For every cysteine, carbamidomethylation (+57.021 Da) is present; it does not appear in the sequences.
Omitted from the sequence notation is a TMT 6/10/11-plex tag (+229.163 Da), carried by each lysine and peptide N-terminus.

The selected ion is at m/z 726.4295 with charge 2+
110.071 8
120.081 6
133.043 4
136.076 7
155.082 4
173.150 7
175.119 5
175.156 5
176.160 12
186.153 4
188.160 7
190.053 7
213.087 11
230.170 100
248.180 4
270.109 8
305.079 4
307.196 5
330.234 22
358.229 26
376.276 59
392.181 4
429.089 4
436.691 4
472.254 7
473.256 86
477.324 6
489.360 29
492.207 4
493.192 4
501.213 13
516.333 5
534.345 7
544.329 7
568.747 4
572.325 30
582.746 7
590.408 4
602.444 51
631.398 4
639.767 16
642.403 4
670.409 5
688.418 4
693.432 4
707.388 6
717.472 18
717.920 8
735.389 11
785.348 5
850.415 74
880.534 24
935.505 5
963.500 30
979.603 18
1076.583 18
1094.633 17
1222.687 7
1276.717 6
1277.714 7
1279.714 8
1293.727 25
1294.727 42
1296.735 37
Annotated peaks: whole tag at 230.170, b2 at 473.256, b5 at 850.415, y1 at 376.276, y3 at 602.444, b3 at 572.325, b6 at 963.500, y2 at 489.360, b1 at 358.229, y5 at 880.534, a1 at 330.234, y6 at 979.603, b7 at 1076.583, y4 at 717.472, y7 at 1094.633, b4 at 735.389, precursor-NH3²⁺ at 717.920, Imm-Y at 136.076, a3 at 544.329, a4 at 707.388, a6 at 935.505, internal YDL at 392.181, internal DVYD at 493.192
Sequences that fit: {"QDVYDLLK": 0.99}
Mods: only the fixed ones
Elemental formula: C61[13C]8H112N12[15N]2O19
Theoretical neutral mass: 1450.8437 Da
Mass error: +0.5 ppm
Matched intensity: 66%
Cleavages seen: 7 of 7
Protein match: 26S proteasome non-ATPase regulatory subunit 1 (Psmd1, O88761)
Organism: Rattus norvegicus
Neutral mass: 1450.844 Da
Order not fixed by the main ion series: none

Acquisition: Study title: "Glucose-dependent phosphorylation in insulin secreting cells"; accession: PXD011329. The specimen is from Rattus norvegicus. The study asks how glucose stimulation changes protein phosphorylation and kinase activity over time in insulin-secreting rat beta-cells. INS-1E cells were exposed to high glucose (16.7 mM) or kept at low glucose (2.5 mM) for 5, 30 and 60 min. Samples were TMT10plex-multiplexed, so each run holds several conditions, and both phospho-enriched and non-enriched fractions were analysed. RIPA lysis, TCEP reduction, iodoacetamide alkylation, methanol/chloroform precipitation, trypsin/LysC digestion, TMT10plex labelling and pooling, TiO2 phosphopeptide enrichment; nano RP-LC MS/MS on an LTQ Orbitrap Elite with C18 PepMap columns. Sample details: strain: INS-1E; material: cell lysate; medium: Krebs-Ringer bicarbonate HEPES buffer; multiplexed conditions: high glucose 16.7 mM and low glucose 2.5 mM at 5, 30 and 60 min. Proteins were digested with trypsin. Acquisition was done on LTQ Orbitrap Elite.